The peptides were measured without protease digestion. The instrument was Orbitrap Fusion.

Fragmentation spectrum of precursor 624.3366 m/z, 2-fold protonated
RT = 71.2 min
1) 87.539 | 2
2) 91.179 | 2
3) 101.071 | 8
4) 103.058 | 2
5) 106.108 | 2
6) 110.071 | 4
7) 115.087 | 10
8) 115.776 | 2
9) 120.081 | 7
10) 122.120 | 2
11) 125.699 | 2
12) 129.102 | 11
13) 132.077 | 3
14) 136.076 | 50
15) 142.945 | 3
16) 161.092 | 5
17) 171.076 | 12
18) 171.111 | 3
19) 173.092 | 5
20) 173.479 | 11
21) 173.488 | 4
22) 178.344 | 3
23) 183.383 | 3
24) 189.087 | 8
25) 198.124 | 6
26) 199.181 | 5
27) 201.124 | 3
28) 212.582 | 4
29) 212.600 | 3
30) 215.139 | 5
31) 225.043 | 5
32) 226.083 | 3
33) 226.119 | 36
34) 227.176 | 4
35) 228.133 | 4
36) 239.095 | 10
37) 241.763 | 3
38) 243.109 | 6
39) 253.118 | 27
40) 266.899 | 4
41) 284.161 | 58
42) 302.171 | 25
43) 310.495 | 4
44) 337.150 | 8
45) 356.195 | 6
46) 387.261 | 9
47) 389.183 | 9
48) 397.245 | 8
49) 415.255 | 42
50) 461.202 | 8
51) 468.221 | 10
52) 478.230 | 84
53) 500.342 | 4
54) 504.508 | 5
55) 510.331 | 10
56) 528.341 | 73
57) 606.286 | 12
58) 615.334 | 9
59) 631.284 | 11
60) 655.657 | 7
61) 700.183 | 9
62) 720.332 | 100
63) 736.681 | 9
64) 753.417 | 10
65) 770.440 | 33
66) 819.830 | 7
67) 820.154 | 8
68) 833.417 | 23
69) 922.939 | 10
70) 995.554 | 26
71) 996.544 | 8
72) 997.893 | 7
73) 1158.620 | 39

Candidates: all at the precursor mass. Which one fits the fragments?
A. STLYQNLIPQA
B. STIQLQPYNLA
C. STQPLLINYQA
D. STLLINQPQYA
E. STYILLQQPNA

STLLINQPQYA, choice D. In terms of matched b and y ions, the counts are 3 for A, 3 for B, 2 for C, 12 for D and 2 for E.

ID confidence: 99%
Fragment assignments: 101.07 [imm Q], 136.08 [imm Y], 161.09 [a(2)], 171.08 [b(2)-H2O], 189.09 [b(2)], 198.12 [internal QP-CO], 199.18 [internal LL-CO], 215.14 [internal TL], 226.12 [internal QP], 227.18 [internal LL], 228.13 [internal IN], 243.11 [internal NQ], 253.12 [y(2)], 284.16 [b(3)-H2O], 302.17 [b(3)], 356.20 [internal INQ], 387.26 [a(4)], 389.18 [internal PQY], 397.25 [b(4)-H2O], 415.26 [b(4)], 461.20 [y(4)-NH3], 468.22 [internal NQPQ], 478.23 [y(4)], 500.34 [a(5)], 510.33 [b(5)-H2O], 528.34 [b(5)], 606.29 [y(5)], 615.33 [parent-H2O++], 720.33 [y(6)], 753.42 [b(7)-NH3], 770.44 [b(7)], 833.42 [y(7)], 995.55 [b(9)], 1158.62 [b(10)]